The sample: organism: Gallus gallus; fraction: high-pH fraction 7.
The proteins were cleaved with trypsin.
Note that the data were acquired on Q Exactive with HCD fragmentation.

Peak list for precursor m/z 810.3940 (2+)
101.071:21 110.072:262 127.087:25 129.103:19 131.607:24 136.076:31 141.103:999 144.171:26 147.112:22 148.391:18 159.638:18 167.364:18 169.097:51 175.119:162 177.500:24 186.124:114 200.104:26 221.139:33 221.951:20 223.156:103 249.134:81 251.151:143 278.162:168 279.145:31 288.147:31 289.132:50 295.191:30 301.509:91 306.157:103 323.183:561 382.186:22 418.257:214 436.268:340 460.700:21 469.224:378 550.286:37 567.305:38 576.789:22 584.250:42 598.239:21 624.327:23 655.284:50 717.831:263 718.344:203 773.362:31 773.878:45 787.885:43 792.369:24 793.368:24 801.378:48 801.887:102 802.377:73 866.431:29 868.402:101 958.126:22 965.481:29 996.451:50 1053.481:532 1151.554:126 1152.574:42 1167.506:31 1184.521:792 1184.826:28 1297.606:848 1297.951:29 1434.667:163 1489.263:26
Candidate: K(+57.02)HIMGQNVADYMR
Confidence: 55%
Could also be: (+57.02)-KHIMGQNVADYMR, probability 35%
These differ only in where the modification sits.
Measured neutral mass: 1618.773 Da
Ions assigned for the leading candidate: y11 (1297.61); y10 (1184.52); b2 (323.18); y9 (1053.48); y3 (469.22); b3 (436.27); y12^2 (717.83); immonium H (110.07); b3-H2O (418.26); y12 (1434.67); y1 (175.12); int(HI) (251.15); b10 (1151.55); y2 (306.16); int(HI-CO) (223.16); prec-NH3^2 (801.89); y7 (868.40); y8 (996.45); y2-NH3 (289.13); y5 (655.28); prec-H2O^2 (801.38); y4 (584.25); b4 (567.31); b4-NH3 (550.29); y2-H2O (288.15); y10-NH3 (1167.51); immonium Y (136.08); a2 (295.19); b8 (965.48); b7 (866.43); b5 (624.33); immonium Q (101.07)